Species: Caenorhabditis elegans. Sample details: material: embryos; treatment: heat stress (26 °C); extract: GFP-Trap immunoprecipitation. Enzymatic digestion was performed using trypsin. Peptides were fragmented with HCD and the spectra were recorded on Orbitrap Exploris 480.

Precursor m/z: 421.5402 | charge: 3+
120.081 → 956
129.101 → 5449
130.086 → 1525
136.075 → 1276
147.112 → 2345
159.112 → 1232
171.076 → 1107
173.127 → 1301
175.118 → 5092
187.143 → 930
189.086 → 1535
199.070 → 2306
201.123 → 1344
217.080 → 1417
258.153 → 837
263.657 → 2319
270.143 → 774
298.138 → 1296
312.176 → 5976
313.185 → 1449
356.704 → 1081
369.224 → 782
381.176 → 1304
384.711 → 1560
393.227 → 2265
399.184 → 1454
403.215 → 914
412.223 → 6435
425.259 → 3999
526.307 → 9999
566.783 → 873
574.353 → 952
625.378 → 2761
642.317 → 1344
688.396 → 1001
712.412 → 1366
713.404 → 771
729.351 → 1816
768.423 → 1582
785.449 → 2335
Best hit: MGSSDPNADKIK, probability 0.90
Formula: C51H87N15O20S; Calculated monoisotopic mass: 1261.5973 Da; Error: +1.2 ppm; Share of listed intensity explained: 22%; Bonds covered: 4 of 11; Species: Caenorhabditis elegans; Order not shown by the fragments: M1-D5, A8-I11
Peak labels: 129.10 (y1-18), 130.09 (y1-17), 147.11 (y1), 384.71 (y7-17^2), 393.23 (y7^2), 574.35 (y5), 688.40 (y6), 768.42 (y7-17), 785.45 (y7)